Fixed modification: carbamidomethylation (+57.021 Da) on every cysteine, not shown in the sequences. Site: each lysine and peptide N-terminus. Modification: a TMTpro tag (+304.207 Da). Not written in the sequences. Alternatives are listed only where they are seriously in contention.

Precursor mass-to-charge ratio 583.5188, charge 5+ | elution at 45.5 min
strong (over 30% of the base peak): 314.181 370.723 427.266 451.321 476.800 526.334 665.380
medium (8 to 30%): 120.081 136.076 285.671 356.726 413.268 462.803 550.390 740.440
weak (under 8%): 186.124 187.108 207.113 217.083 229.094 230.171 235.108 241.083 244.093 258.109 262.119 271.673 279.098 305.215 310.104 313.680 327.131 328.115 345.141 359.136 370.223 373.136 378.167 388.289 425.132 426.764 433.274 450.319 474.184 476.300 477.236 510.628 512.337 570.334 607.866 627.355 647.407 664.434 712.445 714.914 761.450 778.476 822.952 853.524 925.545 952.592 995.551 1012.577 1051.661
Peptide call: GAHGIIVVYDVTDQESFNNVK (firm, 99%)
Mass error: +1.6 ppm
Intensity explained: 87%
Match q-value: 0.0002
Protein match: Ras-related protein Rab-1A (Rab1a, P62821)
Precursor neutral mass: 2912.558 Da
Stretches of unproven order: G1-A2, T12-D13, Q14-E15
Identified fragments:
- 451.32: y1
- 550.39: y2
- 664.43: y3
- 778.48: y4
- 925.55: y5
- 1012.58: y6
- 433.27: b2
- 570.33: b3
- 285.67: b3^2+
- 627.36: b4
- 314.18: b4^2+
- 740.44: b5
- 370.72: b5^2+
- 853.52: b6
- 427.27: b6^2+
- 952.59: b7
- 476.80: b7^2+
- 1051.66: b8
- 526.33: b8^2+
- 607.87: b9^2+
- 665.38: b10^2+
- 714.91: b11^2+
- 822.95: b13^2+
- 647.41: y3-NH3
- 761.45: y4-NH3
- 995.55: y6-NH3
- 712.45: a5
- 207.11: internal SF-CO
- 217.08: internal TD
- 229.09: internal NN
- 235.11: internal SF
- 244.09: internal DQ
- 258.11: internal QE
- 262.12: internal FN
- 279.10: internal YD
- 327.13: internal TDQ-H2O
- 345.14: internal TDQ
- 373.14: internal DQE
- 378.17: internal VYD
- 474.18: internal TDQE
- 477.24: internal VVYD
- 120.08: immonium F
- 136.08: immonium Y
- 305.22: cleaved tag

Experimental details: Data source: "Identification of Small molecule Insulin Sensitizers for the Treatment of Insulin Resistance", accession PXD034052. Sample species: Mus musculus. Experimental condition: multiplex: pooled TMTpro-16plex channels of mixed experimental conditions. Digest: trypsin. The spectra come from Orbitrap Eclipse, and fragmentation was by HCD.